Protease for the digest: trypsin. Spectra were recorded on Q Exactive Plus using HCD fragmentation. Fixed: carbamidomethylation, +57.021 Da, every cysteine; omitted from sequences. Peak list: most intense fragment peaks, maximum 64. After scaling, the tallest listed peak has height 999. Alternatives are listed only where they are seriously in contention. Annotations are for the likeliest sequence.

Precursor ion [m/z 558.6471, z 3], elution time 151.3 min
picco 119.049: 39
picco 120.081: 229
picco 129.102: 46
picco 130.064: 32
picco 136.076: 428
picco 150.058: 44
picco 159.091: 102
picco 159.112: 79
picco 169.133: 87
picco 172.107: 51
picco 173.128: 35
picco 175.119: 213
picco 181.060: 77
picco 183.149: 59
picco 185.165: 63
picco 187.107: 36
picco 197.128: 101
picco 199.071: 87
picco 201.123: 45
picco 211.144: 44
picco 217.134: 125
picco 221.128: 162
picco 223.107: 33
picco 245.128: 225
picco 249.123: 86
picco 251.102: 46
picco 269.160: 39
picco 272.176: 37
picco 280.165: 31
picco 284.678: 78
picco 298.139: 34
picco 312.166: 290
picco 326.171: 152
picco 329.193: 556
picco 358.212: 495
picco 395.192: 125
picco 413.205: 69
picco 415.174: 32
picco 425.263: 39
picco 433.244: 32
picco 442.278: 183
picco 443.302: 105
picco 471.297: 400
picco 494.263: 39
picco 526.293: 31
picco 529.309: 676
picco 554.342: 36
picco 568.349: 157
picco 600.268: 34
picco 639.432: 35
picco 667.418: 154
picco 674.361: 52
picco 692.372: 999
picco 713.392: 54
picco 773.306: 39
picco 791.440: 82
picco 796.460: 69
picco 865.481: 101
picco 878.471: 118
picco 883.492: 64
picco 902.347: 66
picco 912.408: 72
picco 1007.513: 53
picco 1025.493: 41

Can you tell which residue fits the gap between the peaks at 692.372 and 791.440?
The spacing of 99.068 matches valine (V), whose residue mass is 99.068.

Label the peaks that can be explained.
175.119 = y1 +R, 329.193 = y3 +PG, 442.278 = y4 +I, 529.309 = y5 +S, 692.372 = y6 +Y, 791.440 = y7 +V, 878.471 = y8 +S, 1007.513 = y9 +E, 526.293 = y14³⁺, 245.128 = b2 +PF, 358.212 = b3 +L, 471.297 = b4 +L, 568.349 = b5 +P, 667.418 = b6 +V, 796.460 = b7 +E, 883.492 = b8 +S, 312.166 = y3-NH3, 674.361 = y6-H2O, 865.481 = b8-H2O, 217.134 = a2, 443.302 = a4, 159.112 = internal SV-CO, 169.133 = internal PV-CO, 173.128 = internal SI-CO, 183.149 = internal LP-CO, 187.107 = internal SV, 197.128 = internal PV, 201.123 = internal SI, 211.144 = internal LP, 223.107 = internal YS-CO, 251.102 = internal YS, 326.171 = internal PVE, 413.205 = internal PVES, 120.081 = imm F, 136.076 = imm Y

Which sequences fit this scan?
PFLLPVESVYSIPGR
Confidence: confident, 99%